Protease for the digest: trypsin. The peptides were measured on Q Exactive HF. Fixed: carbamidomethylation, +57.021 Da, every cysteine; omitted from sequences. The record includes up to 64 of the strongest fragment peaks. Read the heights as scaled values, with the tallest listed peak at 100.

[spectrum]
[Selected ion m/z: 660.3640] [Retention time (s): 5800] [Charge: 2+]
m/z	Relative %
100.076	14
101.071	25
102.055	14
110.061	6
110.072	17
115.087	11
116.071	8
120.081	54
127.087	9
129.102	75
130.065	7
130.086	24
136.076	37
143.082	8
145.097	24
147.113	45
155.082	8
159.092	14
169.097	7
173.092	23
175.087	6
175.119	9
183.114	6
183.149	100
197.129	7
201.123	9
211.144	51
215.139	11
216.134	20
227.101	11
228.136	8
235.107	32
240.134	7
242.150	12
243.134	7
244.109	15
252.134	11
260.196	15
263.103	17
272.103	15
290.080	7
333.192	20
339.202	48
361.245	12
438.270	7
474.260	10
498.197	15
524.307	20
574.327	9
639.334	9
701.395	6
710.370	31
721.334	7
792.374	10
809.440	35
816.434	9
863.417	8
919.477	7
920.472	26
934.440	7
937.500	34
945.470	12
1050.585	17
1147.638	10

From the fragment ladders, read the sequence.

Precursor: m/z 660.3640; charge: 2+; neutral mass: 1318.713 Da.

Stepping through the y ions from the C-terminus, beginning from water plus a proton (19.018):
y1 147.113: +128.095 = K
y2 260.196: +113.083 = L/I
y3 361.245: +101.049 = T
y4 524.307: +163.062 = Y
y5 639.334: +115.027 = D
y6 710.370: +71.036 = A
y7 809.440: +99.070 = V
y8 937.500: +128.060 = Q
y9 1050.585: +113.085 = L/I
y10 1147.638: +97.053 = P
Gap between the last y ion and the whole peptide (MH+): 172.08 = perhaps A + T (order unknown)

Together the steps give [172.08]PLQVADYTLK, with each open stretch written as its mass. L is written for L/I.

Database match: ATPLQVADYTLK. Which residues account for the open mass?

The gap of 172.08 is AT, calculated 172.085.
Peptide mass: 1318.713 Da (calculated).

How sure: 0.99
Interpreted peaks:
ion	m/z
y1	147.113
y2	260.196
y3	361.245
y4	524.307
y5	639.334
y6	710.370
y7	809.440
y8	937.500
y9	1050.585
y10	1147.638
y10 2+	574.327
b2	173.092
y1-H2O	129.102
y1-NH3	130.086
y8-NH3	920.472
b2-H2O	155.082
b3-H2O	252.134
a2	145.097
a3	242.150
int(PLQ)	339.202
int(PLQV)	438.270
Q immonium	101.071
Y immonium	136.076